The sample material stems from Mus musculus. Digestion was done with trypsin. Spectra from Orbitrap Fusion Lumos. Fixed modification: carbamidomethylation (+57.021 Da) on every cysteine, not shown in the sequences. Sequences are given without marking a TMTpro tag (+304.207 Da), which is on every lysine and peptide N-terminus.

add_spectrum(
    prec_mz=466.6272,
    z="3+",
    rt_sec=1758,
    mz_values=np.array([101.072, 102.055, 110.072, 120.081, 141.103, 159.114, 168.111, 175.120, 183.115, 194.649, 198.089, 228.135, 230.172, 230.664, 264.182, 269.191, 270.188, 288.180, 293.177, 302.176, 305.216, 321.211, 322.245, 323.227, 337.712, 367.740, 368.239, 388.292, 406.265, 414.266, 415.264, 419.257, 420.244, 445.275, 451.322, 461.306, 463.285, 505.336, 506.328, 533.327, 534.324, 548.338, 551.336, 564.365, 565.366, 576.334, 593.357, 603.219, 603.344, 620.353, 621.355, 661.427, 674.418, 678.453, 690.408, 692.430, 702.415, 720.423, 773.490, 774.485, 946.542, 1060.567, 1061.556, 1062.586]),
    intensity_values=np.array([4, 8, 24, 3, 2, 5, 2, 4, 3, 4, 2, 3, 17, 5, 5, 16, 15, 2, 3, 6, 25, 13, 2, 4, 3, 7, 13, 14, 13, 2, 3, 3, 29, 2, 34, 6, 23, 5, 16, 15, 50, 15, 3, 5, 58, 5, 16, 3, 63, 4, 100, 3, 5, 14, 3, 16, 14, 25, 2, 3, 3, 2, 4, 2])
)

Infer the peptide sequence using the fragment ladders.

Precursor m/z 466.6272 at 3+ works out to 1396.860 Da neutral mass.

y series, C-terminal end first, starting from the mass of water plus a proton (19.018):
y1 451.322: +432.304 = K(+304.21)
y2 565.366: +114.044 = N
y3 678.453: +113.087 = L/I
From the final y ion to the whole peptide (MH+): 719.41 = a gap, not read here

For the b series, read from the N-terminus and start from a proton (1.007):
b1 406.265: +405.258 = T with the terminal +304.21
b2 463.285: +57.020 = G
b3 534.324: +71.039 = A
b4 621.355: +87.031 = S
b5 720.423: +99.068 = V
Step from the final b ion to the whole peptide (MH+ - H2O): 659.43 = a gap, not read here

The peptide in the match is TGASVLNK, at 1396.854 Da by calculation. Note that the steps do not separate L from I.

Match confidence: very high, 99%
Explained peaks: internal-LN = 228.135 | tag ion = 305.216 | b1 = 406.265 | b2-H2O = 445.275 | y1 = 451.322 | b2 = 463.285 | a3 = 506.328 | b3 = 534.324 | y2-NH3 = 548.338 | y2 = 565.366 | a4 = 593.357 | b4-H2O = 603.344 | b4 = 621.355 | y3-NH3 = 661.427 | y3 = 678.453 | a5 = 692.430 | b5-H2O = 702.415 | b5 = 720.423